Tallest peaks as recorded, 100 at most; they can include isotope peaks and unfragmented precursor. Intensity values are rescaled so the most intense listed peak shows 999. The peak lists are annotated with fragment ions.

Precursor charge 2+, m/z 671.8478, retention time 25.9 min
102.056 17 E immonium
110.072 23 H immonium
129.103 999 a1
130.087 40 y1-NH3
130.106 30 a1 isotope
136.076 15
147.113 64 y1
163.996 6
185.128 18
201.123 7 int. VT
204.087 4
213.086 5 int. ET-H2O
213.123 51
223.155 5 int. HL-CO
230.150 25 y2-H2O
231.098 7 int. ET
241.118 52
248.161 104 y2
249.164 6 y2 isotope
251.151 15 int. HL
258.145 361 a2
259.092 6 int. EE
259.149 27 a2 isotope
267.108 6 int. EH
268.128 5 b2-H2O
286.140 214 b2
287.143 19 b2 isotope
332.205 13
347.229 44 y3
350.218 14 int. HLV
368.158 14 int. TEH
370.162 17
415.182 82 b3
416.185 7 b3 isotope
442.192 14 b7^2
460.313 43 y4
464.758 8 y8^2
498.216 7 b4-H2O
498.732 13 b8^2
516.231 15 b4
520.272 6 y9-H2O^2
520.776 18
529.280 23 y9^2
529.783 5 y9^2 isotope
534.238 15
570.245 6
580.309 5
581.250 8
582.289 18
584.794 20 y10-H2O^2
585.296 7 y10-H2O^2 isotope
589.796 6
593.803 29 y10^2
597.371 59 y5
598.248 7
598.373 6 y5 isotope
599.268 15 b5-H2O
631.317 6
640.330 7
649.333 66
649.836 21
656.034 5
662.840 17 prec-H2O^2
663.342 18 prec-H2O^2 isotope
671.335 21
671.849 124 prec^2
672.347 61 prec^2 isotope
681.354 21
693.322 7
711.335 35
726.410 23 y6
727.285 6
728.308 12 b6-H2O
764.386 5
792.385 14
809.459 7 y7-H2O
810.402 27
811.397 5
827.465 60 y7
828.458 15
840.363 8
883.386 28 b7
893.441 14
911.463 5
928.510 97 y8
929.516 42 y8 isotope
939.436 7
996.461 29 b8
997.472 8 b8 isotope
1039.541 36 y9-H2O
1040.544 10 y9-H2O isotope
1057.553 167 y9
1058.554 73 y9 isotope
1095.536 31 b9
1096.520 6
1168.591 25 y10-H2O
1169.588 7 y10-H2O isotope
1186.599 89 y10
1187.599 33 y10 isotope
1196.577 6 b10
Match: [+57.0215]-VEETTEHLVTK
Est. probability: 80%
Neutral mass: 1341.681 Da

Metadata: Origin (species): Homo sapiens. Conditions of this sample: strain: HepG2; material: cells; genotype: overexpression of Flag/SBP-tagged PHF2; extract: anti-Flag affinity pull-down; treatment: bait: Flag/SBP-PHF2. Digested with trypsin. Fragment spectra were generated by HCD and measured on Q Exactive.